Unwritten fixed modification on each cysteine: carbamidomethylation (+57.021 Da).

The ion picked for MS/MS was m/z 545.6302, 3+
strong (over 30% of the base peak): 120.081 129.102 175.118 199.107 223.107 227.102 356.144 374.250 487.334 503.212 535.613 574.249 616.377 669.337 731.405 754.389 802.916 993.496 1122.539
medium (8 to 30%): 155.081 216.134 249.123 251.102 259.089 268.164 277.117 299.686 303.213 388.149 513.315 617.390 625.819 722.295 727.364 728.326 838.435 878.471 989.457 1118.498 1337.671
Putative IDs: {"SYAIAITETATPQLR": "60%", "anything else": "40%"}
Annotated peaks:
mz,ion
175.118,y1
223.107,a2
251.102,b2
513.315,y4

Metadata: The sample was prepared from Bacillus atrophaeus ATCC 9372. Enzyme used for proteolysis: trypsin. The instrument in this experiment was Q Exactive HF.